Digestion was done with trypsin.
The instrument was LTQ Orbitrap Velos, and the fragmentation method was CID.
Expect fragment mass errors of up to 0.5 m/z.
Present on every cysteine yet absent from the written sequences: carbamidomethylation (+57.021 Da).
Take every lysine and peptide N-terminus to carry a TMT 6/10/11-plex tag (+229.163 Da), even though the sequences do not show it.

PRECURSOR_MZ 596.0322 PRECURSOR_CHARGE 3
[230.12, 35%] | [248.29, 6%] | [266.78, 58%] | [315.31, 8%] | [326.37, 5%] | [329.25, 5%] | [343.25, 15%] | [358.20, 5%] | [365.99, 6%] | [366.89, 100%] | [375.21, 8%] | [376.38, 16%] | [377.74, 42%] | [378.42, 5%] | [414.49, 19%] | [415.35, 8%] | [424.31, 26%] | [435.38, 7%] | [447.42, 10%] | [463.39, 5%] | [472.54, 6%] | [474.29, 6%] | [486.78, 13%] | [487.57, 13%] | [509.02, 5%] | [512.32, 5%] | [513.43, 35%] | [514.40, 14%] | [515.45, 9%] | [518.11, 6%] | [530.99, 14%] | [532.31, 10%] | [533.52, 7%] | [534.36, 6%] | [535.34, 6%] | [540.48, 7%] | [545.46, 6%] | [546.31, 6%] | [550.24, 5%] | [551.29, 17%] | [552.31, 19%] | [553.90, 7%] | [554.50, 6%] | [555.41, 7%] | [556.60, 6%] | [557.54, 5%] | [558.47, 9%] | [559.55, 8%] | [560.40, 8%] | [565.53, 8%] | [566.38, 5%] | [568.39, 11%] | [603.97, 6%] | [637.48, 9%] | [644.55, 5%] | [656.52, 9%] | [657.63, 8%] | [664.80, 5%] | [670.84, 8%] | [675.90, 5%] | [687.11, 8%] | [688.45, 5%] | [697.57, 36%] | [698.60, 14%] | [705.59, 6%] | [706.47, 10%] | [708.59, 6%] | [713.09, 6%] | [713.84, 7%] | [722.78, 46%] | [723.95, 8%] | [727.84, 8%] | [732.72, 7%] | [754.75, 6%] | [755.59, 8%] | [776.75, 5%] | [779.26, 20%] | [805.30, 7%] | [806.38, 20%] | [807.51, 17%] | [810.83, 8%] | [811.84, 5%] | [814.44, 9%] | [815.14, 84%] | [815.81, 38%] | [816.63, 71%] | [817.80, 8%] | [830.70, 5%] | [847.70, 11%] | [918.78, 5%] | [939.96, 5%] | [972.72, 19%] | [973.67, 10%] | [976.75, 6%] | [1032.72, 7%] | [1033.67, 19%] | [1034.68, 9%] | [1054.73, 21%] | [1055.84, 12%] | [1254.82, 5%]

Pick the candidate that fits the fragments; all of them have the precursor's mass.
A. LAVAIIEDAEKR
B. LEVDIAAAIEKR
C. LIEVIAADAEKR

LAVAIIEDAEKR, option A. b and y ion matches: 20 for A, 9 for B and 14 for C.

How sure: 99%
Fragment assignments: 266.78 y2(2+); 315.31 a1; 343.25 b1; 366.89 y4(2+); 414.49 b2; 424.31 y5(2+); 513.43 b3; 532.31 y2; 545.46 y7(2+); 637.48 y9(2+); 687.11 y10(2+); 697.57 b5; 698.60 b5+i; 722.78 y11(2+); 847.70 y5; 976.75 y6; 1054.73 b8; 1055.84 b8+i; 1254.82 b10